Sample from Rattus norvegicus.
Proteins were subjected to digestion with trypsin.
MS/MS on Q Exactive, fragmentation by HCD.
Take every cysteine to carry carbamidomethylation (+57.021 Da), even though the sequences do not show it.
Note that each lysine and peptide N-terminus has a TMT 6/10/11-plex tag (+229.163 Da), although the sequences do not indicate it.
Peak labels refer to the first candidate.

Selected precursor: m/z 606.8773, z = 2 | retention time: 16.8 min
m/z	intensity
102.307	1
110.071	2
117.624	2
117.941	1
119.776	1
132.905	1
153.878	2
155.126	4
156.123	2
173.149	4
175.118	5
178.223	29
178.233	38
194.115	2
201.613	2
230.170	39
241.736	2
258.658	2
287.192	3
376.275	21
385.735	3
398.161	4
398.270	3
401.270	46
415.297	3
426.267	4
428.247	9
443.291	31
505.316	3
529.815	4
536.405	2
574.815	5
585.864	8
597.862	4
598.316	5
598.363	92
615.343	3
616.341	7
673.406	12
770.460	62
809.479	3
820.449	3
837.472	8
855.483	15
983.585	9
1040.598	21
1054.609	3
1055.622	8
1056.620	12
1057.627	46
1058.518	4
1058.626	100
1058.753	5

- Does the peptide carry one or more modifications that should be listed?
  No reportable modification.

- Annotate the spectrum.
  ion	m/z
y1 +K	376.275
y2 +E	505.316
y4 +PA	673.406
y5 +P	770.460
y5^2	385.735
b1 +G	287.192
b2 +R	443.291
b6	837.472
b2-NH3	426.267
b6-NH3	820.449
a2	415.297
a6	809.479
parent-H2O^2	597.862
parent-NH3^2	598.363
whole tag	230.170

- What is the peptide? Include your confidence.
  GRPPAEK
Confidence in the match: fairly high